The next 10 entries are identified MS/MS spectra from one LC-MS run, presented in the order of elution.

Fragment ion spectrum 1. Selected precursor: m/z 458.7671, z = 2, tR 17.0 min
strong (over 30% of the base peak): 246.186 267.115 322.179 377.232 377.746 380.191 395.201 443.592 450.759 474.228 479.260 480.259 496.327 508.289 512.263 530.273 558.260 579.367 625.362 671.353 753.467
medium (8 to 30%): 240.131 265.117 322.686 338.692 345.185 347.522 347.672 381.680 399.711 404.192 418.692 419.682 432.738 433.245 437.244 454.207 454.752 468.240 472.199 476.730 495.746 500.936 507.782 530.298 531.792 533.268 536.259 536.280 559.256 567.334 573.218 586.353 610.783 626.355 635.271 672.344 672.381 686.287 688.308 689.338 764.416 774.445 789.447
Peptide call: YKEHIVK 95%
Molecular formula: C43H69N11O11
Error: +2.0 ppm
Measured neutral mass: 915.520 Da
Interpreted peaks: y5 at 625.362, b5 at 671.353, y6 at 753.467, b4 at 558.260, y2 at 246.186, y4 at 496.327, int. KEHI at 508.289, y6^2+ at 377.232, int. EHIV at 479.260, a4 at 530.273

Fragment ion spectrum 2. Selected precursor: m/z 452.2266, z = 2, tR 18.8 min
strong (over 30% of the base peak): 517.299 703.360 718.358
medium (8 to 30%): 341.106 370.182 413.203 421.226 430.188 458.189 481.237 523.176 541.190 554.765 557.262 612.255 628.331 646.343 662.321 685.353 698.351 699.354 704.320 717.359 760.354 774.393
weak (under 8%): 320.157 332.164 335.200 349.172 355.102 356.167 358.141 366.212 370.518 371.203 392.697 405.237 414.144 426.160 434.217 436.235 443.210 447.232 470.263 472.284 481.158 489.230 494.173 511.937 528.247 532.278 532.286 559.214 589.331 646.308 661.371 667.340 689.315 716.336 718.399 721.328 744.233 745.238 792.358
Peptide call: EAGEGDVVK 99%
Molecular formula: C37H62N10O16
Error: +4.6 ppm
Measured neutral mass: 902.439 Da
Interpreted peaks: y7 at 703.360, y5 at 517.299, y7-H2O at 685.353, y6 at 646.343, y8 at 774.393, y6-H2O at 628.331, b6-H2O at 541.190, b5-H2O at 426.160

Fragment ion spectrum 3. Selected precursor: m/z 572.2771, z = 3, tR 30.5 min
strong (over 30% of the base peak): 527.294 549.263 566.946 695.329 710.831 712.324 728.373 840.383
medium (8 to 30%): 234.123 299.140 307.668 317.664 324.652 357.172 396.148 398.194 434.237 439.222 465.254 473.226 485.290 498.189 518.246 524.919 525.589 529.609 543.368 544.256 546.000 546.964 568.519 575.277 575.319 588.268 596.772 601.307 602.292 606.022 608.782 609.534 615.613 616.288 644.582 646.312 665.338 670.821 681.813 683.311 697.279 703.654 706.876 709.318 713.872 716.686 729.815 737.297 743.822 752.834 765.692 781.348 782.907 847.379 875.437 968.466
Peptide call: RQEISNFQYDASTR 99%
Molecular formula: C72H111N23O26
Error: +1.4 ppm
Protein: Glutamate--tRNA ligase (gltX, A0A6L3IME0)
Protein's organism: Phocaeicola dorei
Measured neutral mass: 1713.809 Da
Interpreted peaks: y6 at 712.324, y5 at 549.263, b6 at 728.373, y7 at 840.383, b4 at 527.294, y4 at 434.237, b5^2+ at 307.668, b7 at 875.437, b9-NH3^2+ at 575.277

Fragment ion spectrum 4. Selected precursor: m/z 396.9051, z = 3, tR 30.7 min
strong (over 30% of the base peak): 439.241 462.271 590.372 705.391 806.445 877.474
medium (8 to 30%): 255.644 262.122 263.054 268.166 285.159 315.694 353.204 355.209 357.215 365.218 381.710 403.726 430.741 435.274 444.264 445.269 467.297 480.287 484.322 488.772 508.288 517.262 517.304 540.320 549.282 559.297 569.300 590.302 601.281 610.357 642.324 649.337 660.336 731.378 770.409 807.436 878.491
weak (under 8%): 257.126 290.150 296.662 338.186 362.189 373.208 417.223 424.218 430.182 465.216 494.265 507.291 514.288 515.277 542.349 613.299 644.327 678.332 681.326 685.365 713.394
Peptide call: VLVATDKPFAK 99%
Molecular formula: C56H93N13O15
Error: +1.7 ppm
Measured neutral mass: 1187.693 Da
Interpreted peaks: y4 at 462.271, y8 at 877.474, y8^2+ at 439.241, y6 at 705.391, y7 at 806.445, y5 at 590.372, y7^2+ at 403.726, b5 at 484.322, y6^2+ at 353.204, b7-H2O^2+ at 355.209, y4-H2O at 444.264, y3 at 365.218, y9^2+ at 488.772

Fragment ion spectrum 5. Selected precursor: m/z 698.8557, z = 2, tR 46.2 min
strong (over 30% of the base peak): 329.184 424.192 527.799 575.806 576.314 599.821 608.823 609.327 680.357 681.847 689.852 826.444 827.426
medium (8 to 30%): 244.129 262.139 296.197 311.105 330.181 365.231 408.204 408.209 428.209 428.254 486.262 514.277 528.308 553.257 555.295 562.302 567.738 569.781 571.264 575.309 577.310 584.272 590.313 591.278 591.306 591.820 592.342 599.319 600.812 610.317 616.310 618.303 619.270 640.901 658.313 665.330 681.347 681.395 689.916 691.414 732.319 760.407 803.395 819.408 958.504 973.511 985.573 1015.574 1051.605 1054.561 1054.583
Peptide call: M[+15.9949]YLFPIPQSER 90%
Molecular formula: C64H97N15O18S
Error: +8.0 ppm
Measured neutral mass: 1395.697 Da
Interpreted peaks: precursor-H2O^2+ at 689.852, b3 at 424.192, y7 at 826.444, y8 at 973.511, y5 at 616.310, b2 at 311.105, b4 at 571.264, b4-H2O at 553.257

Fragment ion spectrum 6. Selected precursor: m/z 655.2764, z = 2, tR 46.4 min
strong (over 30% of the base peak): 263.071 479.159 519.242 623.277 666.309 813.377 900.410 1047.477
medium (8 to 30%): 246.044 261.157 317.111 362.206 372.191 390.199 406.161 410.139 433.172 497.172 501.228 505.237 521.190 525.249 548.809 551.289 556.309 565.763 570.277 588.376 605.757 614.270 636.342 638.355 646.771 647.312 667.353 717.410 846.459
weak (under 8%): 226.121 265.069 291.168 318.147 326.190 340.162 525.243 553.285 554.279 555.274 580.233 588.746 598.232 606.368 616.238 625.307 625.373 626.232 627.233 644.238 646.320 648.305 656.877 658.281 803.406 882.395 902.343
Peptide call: DM[+15.9949]FSFFEENK 99%
Molecular formula: C59H80N12O20S
Error: +3.8 ppm
Measured neutral mass: 1308.538 Da
Interpreted peaks: y7 at 900.410, y8 at 1047.477, y6 at 813.377, y5 at 666.309, y4 at 519.242, precursor-CH4SO^2+ at 623.277, b2 at 263.071, b4-H2O at 479.159, b3 at 410.139, b4 at 497.172, y3 at 390.199, y3-H2O at 372.191, y2 at 261.157, b4-CH4SO at 433.172, int. FEE at 406.161, y4-H2O at 501.228, b5 at 644.238, b5-H2O at 626.232, b7-H2O at 902.343, y5-H2O at 648.305, y7-H2O at 882.395

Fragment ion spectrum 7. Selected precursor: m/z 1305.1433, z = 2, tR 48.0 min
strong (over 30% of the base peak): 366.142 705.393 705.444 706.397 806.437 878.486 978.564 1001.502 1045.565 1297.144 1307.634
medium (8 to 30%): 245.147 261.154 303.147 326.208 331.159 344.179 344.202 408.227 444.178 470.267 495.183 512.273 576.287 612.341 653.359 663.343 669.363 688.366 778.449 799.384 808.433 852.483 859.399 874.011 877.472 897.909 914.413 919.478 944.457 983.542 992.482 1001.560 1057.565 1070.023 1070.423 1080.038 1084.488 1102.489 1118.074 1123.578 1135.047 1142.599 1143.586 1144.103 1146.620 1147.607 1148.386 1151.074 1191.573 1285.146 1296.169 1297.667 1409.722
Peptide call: EVLQDTNNSTVDFTPAATPSLFNK 90%
Molecular formula: C114H177N29O41
Error: +2.4 ppm
Measured neutral mass: 2608.272 Da
Interpreted peaks: y10 at 1045.565, y6 at 705.393, y7 at 806.437, y11 at 1146.620, b8 at 914.413, y2 at 261.154, y8 at 877.472, y3 at 408.227, b10-H2O at 1084.488, y6-NH3 at 688.366, b4 at 470.267, b10 at 1102.489

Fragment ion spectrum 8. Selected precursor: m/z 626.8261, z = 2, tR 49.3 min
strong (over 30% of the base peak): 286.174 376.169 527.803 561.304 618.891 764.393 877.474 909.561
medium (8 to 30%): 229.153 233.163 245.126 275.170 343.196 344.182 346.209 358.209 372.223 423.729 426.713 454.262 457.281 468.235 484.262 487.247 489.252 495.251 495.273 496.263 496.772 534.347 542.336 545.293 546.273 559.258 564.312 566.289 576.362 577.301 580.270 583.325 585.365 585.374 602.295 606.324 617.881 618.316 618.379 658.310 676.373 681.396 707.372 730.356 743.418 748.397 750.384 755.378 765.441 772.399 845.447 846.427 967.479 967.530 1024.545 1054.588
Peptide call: MPFIGFDVAQK 99%
Molecular formula: C59H89N13O15S
Error: +4.4 ppm
Measured neutral mass: 1251.638 Da
Interpreted peaks: y7 at 764.393, y10^2+ at 561.304, b3 at 376.169, y8 at 877.474, y6 at 707.372, precursor-NH3^2+ at 618.316, y9 at 1024.545, y2 at 275.170, y3 at 346.209, b4 at 489.252, int. PFI at 358.209, b5 at 546.273

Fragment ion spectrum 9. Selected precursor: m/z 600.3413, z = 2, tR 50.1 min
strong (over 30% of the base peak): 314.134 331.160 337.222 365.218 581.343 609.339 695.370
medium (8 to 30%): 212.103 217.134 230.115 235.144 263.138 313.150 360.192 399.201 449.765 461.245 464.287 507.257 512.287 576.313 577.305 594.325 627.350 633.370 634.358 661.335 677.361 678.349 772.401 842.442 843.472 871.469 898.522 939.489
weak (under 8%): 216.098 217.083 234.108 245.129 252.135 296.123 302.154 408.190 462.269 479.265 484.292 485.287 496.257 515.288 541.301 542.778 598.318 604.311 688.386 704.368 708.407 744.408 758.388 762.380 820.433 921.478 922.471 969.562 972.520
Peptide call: MVAPILDELAK 90%
Molecular formula: C54H94N12O16S
Error: +4.1 ppm
Protein: Thioredoxin (trxA, A0A5M5ZW57)
Protein's organism: Phocaeicola dorei
Measured neutral mass: 1198.668 Da
Interpreted peaks: b4 at 399.201, y8 at 898.522, b5 at 512.287, y8^2+ at 449.765, a5 at 484.292, y9 at 969.562, y6 at 688.386, y9^2+ at 485.287, b3 at 302.154

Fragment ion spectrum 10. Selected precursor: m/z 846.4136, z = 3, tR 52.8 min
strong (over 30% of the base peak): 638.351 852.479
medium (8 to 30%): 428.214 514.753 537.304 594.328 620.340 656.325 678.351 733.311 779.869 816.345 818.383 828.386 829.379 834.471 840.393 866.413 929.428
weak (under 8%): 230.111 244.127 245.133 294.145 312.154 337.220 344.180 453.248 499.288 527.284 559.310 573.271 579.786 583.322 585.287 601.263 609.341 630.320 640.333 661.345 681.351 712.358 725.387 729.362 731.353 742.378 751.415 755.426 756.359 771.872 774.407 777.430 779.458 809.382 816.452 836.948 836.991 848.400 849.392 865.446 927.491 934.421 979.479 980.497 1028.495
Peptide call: AVSNSNNEIVEISNSLGMESAMLK 90%
Molecular formula: C104H177N29O40S2
Error: +1.6 ppm
Measured neutral mass: 2536.219 Da
Interpreted peaks: y8 at 866.413, precursor-H2O^3+ at 840.393, b8 at 816.345, b9 at 929.428, y6 at 678.351, b6 at 573.271, y8-H2O at 848.400, b10 at 1028.495, y7 at 809.382, y8-NH3 at 849.392, y9 at 979.479

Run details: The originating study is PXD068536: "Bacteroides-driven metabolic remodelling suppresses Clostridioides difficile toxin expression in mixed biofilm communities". Sample organism: Phocaeicola dorei CL02T00C15. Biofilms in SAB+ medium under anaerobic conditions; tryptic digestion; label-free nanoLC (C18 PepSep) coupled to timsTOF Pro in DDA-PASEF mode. For digestion, trypsin was used. The instrument was timsTOF Pro.